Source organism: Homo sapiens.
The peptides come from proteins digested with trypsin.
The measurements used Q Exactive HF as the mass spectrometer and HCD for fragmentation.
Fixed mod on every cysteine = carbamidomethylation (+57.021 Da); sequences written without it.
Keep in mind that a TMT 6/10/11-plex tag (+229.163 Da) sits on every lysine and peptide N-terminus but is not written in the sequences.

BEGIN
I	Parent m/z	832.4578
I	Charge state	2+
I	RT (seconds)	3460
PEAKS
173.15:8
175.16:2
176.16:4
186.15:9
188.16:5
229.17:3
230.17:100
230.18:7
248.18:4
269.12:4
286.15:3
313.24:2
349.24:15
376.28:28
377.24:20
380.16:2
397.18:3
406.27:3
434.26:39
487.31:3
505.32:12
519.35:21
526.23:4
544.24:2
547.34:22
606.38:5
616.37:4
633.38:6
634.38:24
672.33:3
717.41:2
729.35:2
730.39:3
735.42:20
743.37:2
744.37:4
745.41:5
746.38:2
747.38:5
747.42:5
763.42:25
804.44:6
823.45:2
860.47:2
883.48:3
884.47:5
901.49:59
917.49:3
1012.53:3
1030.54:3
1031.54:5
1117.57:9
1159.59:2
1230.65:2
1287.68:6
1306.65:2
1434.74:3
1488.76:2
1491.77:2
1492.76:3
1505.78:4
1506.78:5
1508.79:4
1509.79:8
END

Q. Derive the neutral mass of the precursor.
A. Taking the proton mass 1.00728 off the m/z and then multiplying by 2 gives 1662.901 Da.

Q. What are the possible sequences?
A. FGISEPGNQEK [99%]

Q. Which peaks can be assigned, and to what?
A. 376.28 = y1, 505.32 = y2, 633.38 = y3, 747.42 = y4, 804.44 = y5, 901.49 = y6, 1030.54 = y7, 1117.57 = y8, 1230.65 = y9, 1287.68 = y10, 377.24 = b1, 434.26 = b2, 547.34 = b3, 634.38 = b4, 763.42 = b5, 860.47 = b6, 917.49 = b7, 1031.54 = b8, 1159.59 = b9, 487.31 = y2-H2O, 730.39 = y4-NH3, 883.48 = y6-H2O, 884.47 = y6-NH3, 1012.53 = y7-H2O, 616.37 = b4-H2O, 745.41 = b5-H2O, 349.24 = a1, 406.27 = a2, 519.35 = a3, 606.38 = a4, 735.42 = a5, 823.45 = parent-H2O 2+, 269.12 = int. PGN, 397.18 = int. PGNQ, 526.23 = int. PGNQE, 230.17 = tag ion

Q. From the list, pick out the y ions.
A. y1, y2, y3, y4, y5, y6, y7, y8, y9 and y10.

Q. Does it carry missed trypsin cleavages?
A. Missed sites: 0.